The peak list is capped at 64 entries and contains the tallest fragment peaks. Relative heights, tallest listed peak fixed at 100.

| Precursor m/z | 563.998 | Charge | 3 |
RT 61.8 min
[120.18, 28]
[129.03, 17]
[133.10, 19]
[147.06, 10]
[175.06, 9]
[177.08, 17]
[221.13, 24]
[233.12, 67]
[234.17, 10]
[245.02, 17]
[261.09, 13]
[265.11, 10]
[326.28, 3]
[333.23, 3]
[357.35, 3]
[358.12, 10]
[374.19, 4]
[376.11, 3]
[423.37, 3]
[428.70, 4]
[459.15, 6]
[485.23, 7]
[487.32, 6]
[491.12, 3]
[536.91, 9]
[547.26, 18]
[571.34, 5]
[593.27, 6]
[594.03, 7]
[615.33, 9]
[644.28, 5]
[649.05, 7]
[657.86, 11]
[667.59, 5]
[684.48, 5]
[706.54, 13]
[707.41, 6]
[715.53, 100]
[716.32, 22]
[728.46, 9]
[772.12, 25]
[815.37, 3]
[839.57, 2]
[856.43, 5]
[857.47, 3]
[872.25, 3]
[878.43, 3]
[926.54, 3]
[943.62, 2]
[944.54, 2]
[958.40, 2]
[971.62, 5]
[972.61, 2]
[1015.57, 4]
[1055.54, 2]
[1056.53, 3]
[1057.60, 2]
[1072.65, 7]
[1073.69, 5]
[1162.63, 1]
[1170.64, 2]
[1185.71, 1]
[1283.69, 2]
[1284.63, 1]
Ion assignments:
- y12²⁺, 715.53
- a2, 233.12
- y13²⁺, 772.12
- y1-H2O, 129.03
- b2, 261.09
- y12-H2O²⁺, 706.54
- y11²⁺, 657.86
- y1, 147.06
- b3-H2O, 358.12
- y9²⁺, 536.91
- y6, 728.46
- y5, 615.33
- y9, 1072.65
- y11-H2O²⁺, 649.05
- y4, 487.32
- y8, 971.62
- y9 M+1, 1073.69
- y7, 856.43
- y7²⁺, 428.70
- y3, 374.19
- y7 M+1, 857.47
- b3, 376.11
- y8 M+1, 972.61
- y7-NH3, 839.57
- y10, 1185.71
Best match: FIDELTDKLKLNLK [almost certain, 99%]
PTMs: none
Chemical formula: C78H132N18O23
Calculated mass: 1688.9713 Da
Explained intensity: 56%
Stretches of unproven order: N12-L13

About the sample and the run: Digestion of the proteins employed trypsin. Precursors were fragmented using HCD; instrument: Orbitrap Fusion. Low-resolution MS/MS; allow 0.5 m/z on fragment masses.